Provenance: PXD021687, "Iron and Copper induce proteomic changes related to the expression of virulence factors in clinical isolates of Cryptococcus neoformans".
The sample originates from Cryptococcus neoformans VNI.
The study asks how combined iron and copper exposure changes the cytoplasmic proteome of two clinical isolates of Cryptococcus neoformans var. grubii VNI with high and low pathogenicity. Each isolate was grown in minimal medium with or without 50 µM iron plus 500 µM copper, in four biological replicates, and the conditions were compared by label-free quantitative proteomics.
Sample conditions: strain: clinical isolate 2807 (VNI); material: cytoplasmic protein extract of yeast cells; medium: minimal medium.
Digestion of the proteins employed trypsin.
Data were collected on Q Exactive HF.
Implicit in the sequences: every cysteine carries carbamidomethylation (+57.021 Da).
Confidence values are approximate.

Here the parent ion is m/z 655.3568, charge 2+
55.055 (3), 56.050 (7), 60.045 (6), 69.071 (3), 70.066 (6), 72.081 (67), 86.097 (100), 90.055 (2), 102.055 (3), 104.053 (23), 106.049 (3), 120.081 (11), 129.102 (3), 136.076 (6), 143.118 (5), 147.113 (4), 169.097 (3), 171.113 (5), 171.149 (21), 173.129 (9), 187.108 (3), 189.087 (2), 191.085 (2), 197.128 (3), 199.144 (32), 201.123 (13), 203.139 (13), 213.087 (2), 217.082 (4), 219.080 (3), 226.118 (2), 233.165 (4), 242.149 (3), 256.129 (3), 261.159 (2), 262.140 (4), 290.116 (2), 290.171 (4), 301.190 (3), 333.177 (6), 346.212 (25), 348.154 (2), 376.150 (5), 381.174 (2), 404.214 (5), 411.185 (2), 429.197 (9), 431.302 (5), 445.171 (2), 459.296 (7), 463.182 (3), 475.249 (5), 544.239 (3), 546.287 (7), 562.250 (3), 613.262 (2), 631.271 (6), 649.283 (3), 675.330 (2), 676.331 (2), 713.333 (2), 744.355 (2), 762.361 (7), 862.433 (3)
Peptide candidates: {"VVFIPDYSVSIA": "98%"}
Theoretical neutral mass: 1308.6966 Da
Matched intensity: 69%
Backbone bonds with an ion: 6 of 11
Protein: Alpha-1,4 glucan phosphorylase (CNAG_06666, J9VRE2)
Position in protein: 731-742
Taxon: Cryptococcus neoformans
Observed mass: 1308.699 Da
Peptide ends: one end was not made by the enzyme
Residues whose order the peaks leave open: P5-V9
Ion assignments: 86.097 = L/I immonium, 72.081 = V immonium, 199.144 = b2+, 346.212 = b3+, 171.149 = a2+, 201.123 = int(SI), 203.139 = y2+, 120.081 = F immonium, 173.129 = int(SI-CO), 459.296 = b4+, 136.076 = Y immonium, 60.045 = S immonium, 70.066 = P immonium, 431.302 = a4+, 376.150 = int(PDY), 233.165 = int(FI-CO), 290.171 = y3+, 169.097 = int(SV-H2O), 649.283 = int(PDYSVS), 187.108 = int(SV), 562.250 = int(PDYSV), 463.182 = int(PDYS), 213.087 = int(PD), 90.055 = y1+, 261.159 = int(FI)